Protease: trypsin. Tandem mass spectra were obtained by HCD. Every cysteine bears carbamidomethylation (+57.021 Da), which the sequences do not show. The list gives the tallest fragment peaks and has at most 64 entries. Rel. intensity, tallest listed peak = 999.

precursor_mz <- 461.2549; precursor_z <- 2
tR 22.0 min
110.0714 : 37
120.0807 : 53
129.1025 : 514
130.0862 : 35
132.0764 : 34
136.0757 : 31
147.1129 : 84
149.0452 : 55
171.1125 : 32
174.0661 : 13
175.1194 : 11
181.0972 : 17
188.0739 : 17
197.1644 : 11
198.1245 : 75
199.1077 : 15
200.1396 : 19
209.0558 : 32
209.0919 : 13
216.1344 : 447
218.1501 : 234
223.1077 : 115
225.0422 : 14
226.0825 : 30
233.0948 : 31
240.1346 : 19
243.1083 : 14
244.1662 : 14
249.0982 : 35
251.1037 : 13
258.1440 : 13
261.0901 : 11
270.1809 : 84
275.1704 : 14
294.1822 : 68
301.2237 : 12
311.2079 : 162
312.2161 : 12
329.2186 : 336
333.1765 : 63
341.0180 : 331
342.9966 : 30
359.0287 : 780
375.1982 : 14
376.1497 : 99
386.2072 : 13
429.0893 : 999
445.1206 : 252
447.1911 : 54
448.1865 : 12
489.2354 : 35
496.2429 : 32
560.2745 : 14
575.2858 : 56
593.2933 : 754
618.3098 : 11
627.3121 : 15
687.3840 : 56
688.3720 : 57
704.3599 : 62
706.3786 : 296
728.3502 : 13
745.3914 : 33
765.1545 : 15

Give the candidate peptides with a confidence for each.
SKIPYDAK [99%]

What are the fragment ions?
129.1025 is y1-H2O, 130.0862 is y1-NH3, 136.0757 is immonium Y, 147.1129 is y1, 198.1245 is b2-H2O, 199.1077 is b2-NH3, 200.1396 is y2-H2O, 216.1344 is b2, 218.1501 is y2, 301.2237 is a3, 311.2079 is b3-H2O, 329.2186 is b3, 333.1765 is y3, 376.1497 is PYD internal, 447.1911 is PYDA internal, 489.2354 is IPYD internal, 496.2429 is y4, 575.2858 is y5-H2O, 593.2933 is y5, 688.3720 is y6-H2O, 704.3599 is b6, 706.3786 is y6